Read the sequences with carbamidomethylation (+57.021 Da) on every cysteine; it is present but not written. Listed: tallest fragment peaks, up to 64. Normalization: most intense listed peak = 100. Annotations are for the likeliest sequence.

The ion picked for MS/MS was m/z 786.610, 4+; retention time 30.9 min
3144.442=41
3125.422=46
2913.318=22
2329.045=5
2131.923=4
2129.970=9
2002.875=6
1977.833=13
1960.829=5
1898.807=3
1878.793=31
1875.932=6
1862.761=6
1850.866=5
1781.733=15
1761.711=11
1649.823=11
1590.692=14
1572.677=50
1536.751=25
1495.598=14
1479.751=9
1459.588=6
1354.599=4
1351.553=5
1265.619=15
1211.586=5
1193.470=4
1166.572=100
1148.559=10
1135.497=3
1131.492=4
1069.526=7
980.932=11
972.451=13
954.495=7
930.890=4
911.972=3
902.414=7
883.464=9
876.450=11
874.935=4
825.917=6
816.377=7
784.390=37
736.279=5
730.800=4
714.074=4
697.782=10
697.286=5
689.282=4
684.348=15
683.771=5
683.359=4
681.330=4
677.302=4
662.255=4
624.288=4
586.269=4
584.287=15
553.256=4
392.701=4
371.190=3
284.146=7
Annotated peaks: nothing assigned
First choice: unassigned
Neutral mass: 3142.411 Da

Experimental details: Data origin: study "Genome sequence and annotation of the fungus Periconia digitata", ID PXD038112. The sample is from Periconia digitata. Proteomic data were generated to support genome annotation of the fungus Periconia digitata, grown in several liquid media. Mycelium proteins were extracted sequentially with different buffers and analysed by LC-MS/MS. Sample details: strain: Y3 (CNCM I-4278); material: mycelium. Enzymatic digestion was performed using trypsin. The mass spectrometer used for acquisition was timsTOF Pro.